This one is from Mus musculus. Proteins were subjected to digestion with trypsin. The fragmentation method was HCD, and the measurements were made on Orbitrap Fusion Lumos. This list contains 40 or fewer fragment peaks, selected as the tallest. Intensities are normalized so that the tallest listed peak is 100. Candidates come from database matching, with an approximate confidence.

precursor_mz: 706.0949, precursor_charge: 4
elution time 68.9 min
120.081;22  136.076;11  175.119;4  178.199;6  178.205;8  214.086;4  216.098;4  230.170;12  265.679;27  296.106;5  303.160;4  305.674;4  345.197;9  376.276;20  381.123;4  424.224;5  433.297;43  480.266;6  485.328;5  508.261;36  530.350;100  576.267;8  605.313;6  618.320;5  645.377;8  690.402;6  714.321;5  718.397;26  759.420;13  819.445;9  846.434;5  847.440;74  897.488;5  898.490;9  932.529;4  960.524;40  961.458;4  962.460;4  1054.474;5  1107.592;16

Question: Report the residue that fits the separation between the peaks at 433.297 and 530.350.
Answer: The match is proline (P): gap 97.053, residue mass 97.053.

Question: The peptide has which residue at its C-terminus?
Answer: K, that is, lysine.

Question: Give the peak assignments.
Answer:
376.276	y1
433.297	y2
530.350	y3
265.679	y3(2+)
645.377	y4
759.420	y5
345.197	b1
508.261	b2
605.313	b3
718.397	b4
847.440	b5
960.524	b6
1107.592	b7
480.266	a2
690.402	a4
819.445	a5
932.529	a6
216.098	internal-SQ
381.123	internal-C(cam)YG
120.081	imm(F)
136.076	imm(Y)
230.170	tag ion

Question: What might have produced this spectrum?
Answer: (tmt)-DYPLELFM(ox)SQC(cam)YGNVNDPGK(tmt), 99%

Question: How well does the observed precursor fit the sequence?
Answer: theoretical_mz=706.0949; error=0.0 ppm.